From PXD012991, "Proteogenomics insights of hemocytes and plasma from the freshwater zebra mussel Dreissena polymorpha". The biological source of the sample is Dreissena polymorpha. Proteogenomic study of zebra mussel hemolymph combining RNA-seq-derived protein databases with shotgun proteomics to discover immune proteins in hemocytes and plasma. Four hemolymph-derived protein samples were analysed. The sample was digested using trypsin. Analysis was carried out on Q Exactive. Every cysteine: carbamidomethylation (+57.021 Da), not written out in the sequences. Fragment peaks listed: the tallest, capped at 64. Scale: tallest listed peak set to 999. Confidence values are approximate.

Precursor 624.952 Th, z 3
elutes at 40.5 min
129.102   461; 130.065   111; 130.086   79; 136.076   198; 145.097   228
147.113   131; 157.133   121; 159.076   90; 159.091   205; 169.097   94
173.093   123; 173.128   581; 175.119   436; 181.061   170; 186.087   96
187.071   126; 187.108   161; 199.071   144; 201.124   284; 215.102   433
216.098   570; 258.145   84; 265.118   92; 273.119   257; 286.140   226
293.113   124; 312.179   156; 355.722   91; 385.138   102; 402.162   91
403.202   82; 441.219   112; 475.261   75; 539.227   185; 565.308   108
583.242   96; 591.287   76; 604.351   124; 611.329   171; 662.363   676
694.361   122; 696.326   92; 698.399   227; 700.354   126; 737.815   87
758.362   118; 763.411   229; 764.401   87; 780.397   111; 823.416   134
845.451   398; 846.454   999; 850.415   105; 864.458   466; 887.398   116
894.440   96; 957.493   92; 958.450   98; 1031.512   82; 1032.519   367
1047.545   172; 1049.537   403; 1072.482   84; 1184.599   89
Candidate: VDALGEDTNAEM(+15.99)GLEHR [secure, 99%]
Mods: oxidation on M12 | Bonds covered: 11 of 16 | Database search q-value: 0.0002
Assignments: [(175.119, "y1 +R"), (312.179, "y2 +H"), (441.219, "y3 +E"), (611.329, "y5 +GL"), (758.362, "y6 +M(+15.99)"), (887.398, "y7 +E"), (958.450, "y8 +A"), (1072.482, "y9 +N"), (737.815, "y13^2"), (215.102, "b2 +VD"), (286.140, "b3 +A"), (694.361, "y6-64"), (894.440, "y8-64"), (187.108, "a2"), (258.145, "a3")]